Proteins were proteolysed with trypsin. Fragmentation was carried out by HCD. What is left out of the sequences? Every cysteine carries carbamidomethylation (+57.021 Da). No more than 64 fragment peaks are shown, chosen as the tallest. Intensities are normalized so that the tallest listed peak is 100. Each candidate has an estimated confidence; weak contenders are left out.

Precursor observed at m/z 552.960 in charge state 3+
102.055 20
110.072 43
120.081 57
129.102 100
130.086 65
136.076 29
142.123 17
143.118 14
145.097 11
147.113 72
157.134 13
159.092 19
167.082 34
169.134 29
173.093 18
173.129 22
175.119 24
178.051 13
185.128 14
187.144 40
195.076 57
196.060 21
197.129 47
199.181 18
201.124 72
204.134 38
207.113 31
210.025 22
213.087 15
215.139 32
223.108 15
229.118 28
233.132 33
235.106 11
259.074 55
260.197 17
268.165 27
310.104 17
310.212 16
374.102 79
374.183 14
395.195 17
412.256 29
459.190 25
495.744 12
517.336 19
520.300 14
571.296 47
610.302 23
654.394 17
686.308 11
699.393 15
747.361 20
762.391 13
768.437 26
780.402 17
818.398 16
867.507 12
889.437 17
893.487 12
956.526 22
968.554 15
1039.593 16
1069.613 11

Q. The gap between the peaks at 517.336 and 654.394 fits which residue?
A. The gap is 137.058, which matches histidine (H), residue mass 137.059.

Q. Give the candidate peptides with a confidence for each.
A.
1. EM[+15.9949]DILATVNHGSIIK | 0.99

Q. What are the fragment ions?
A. y1-18 at 129.10, b3-18 at 374.10, y1 at 147.11, y1-17 at 130.09, b2-18 at 259.07, H immonium at 110.07, y3^2+ at 187.14, y7 at 768.44, a1 at 102.06, y5 at 517.34, y6 at 654.39, b8 at 889.44, y2 at 260.20, y10 at 1039.59, b2-64 at 213.09, y9 at 968.55, y10^2+ at 520.30, y8 at 867.51

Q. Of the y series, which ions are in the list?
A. y1, y2, y3, y5, y6, y7, y8, y9 and y10.

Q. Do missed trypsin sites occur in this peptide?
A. None.